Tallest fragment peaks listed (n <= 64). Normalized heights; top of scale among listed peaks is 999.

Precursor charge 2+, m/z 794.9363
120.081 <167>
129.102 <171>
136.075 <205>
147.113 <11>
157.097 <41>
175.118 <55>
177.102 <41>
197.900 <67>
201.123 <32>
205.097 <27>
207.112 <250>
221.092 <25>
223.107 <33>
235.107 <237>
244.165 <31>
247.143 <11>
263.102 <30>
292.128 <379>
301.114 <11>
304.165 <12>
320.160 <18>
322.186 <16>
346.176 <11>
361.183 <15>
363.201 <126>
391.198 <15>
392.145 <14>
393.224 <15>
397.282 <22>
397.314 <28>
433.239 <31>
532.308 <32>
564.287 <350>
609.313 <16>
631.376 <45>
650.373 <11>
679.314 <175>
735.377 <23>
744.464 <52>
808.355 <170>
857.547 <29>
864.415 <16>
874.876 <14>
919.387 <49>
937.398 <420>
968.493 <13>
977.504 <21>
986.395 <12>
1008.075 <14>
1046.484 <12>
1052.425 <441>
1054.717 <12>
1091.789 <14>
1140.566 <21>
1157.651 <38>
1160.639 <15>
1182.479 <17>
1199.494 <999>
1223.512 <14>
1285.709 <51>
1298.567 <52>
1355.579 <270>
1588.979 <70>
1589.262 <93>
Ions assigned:
ion	m/z
y1 +K	147.113
y4 +TGQ	433.239
y5 +V	532.308
y6 +V	631.376
y7 +I	744.464
y8 +I	857.547
y11 +GDQ	1157.651
y13 +GA	1285.709
b2 +GF	205.097
b3 +V	304.165
b4 +G	361.183
y1-18	129.102
a2	177.102
immonium F	120.081
Candidates:
1. GFVGAGDQIIVVTGQK | 90%
Formula: C71H117N19O22
Calculated monoisotopic mass: 1587.8621 Da
Error: -2.5 ppm
Bonds covered: 10 of 15
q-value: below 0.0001
Source protein: Pyruvate kinase (A0A5K4EZZ9)
Organism: Schistosoma mansoni
Precursor neutral mass: 1587.858 Da
Probable co-eluting peptide: AYGVFDEEDGNAFR [z=2] - y1 175.118, b2 235.107, b3 292.128, y2 322.186, b4 391.198, y3 393.224, y5 564.287, y6 679.314, y7 808.355, y8 937.398, y9 1052.425, y10 1199.494, y11 1298.567, y12 1355.579

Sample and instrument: The sample is from Schistosoma mansoni. Reanalysis of shotgun proteomics data from dissected esophageal fragments of adult Schistosoma mansoni worms, aimed at characterising esophageal gland proteins (such as MEG proteins) as potential vaccine antigens. The original design compared esophageal fragments with the posterior male body as a reference proteome. Digest: trypsin. Measured on Q Exactive HF.